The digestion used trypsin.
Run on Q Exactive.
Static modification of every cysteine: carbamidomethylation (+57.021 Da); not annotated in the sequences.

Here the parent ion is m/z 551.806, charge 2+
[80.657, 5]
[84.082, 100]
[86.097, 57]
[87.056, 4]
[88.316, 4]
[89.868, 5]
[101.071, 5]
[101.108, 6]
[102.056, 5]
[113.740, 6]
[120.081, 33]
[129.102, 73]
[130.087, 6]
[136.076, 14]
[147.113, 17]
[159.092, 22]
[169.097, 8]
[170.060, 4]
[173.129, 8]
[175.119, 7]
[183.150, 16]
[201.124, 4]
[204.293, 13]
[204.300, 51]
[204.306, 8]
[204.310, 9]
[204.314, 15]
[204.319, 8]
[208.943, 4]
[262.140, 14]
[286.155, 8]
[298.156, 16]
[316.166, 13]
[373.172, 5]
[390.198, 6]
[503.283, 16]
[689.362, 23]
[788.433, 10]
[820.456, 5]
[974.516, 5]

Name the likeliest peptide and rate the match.
KWVWIQDK (prob. 99%)

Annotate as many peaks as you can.
84.082	imm K-NH3
129.102	y1-H2O+
86.097	imm L/I
689.362	y5+
159.092	imm W
147.113	y1+
503.283	y4+
298.156	b2-NH3+
262.140	y2+
788.433	y6+
101.108	a1+
130.087	y1-NH3+
390.198	y3+
101.071	imm Q
373.172	y3-NH3+
974.516	y7+

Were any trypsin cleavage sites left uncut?
1, located after K1.